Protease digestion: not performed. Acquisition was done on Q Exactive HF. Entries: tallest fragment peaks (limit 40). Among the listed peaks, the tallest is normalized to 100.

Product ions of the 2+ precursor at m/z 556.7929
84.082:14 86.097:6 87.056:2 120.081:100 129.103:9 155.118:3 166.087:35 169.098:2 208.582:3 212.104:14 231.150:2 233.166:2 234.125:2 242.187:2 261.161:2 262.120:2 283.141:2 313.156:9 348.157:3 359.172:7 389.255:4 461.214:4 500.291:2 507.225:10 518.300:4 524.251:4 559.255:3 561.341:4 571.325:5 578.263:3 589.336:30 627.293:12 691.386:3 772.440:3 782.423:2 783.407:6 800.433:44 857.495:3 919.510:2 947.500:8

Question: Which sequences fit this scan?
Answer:
1. KLFEAPNFF	99%

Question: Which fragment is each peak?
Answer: immonium K-NH3 84.08 | immonium L/I 86.10 | immonium N 87.06 | immonium F 120.08 | y1 166.09 | int. AP 169.10 | int. PN 212.10 | int. LF-CO 233.17 | int. NF-CO 234.13 | b2 242.19 | int. LF 261.16 | int. NF 262.12 | int. APN 283.14 | y2 313.16 | int. FEA 348.16 | int. PNF 359.17 | b3 389.26 | b4-H2O 500.29 | y4-NH3 507.23 | b4 518.30 | y4 524.25 | a5 561.34 | b5-H2O 571.33 | y5-NH3 578.26 | b5 589.34 | a7 772.44 | b7-H2O 782.42 | b7-NH3 783.41 | b7 800.43 | a8 919.51 | b8 947.50

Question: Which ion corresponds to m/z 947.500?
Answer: The ion at m/z 947.500 is b8, corresponding to the first 8 residues (KLFEAPNF), charge 1+.